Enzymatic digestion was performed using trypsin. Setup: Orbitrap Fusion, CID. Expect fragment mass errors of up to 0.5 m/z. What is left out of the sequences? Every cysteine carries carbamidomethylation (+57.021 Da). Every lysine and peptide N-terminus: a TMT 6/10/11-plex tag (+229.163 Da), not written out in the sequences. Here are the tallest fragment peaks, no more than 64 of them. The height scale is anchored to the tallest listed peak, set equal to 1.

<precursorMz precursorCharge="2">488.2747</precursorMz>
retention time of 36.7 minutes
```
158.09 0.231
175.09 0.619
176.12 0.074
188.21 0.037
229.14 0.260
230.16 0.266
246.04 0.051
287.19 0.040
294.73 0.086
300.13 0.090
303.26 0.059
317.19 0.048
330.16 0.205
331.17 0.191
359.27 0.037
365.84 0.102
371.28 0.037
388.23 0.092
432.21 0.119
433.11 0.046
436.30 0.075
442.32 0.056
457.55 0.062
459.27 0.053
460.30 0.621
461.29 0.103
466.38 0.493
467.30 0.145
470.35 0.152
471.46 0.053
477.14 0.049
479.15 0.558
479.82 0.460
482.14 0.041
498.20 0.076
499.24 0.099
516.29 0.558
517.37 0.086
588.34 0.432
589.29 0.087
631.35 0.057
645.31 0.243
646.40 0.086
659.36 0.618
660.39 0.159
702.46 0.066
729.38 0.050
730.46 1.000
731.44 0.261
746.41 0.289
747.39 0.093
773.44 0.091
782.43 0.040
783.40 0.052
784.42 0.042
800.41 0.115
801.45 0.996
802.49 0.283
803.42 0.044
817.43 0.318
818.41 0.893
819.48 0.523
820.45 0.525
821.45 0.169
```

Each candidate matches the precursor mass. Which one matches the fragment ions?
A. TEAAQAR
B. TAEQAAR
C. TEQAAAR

Choice C (TEQAAAR). The matched b and y ions number 8 for A, 9 for B and 12 for C.

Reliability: almost certain, 99%
Peak identities: 158.09 y1-NH3, 175.09 y1, 229.14 y2-NH3, 246.04 y2, 300.13 y3-NH3, 303.26 a1, 317.19 y3, 331.17 b1, 371.28 y4-NH3, 388.23 y4, 432.21 a2, 442.32 b2-H2O, 460.30 b2, 461.29 b2 isotope, 479.15 p-H2O^2, 499.24 y5-NH3, 516.29 y5, 517.37 y5 isotope, 588.34 b3, 589.29 b3 isotope, 631.35 a4, 645.31 y6, 646.40 y6 isotope, 659.36 b4, 660.39 b4 isotope, 702.46 a5, 730.46 b5, 731.44 b5 isotope, 773.44 a6, 783.40 b6-H2O, 801.45 b6, 802.49 b6 isotope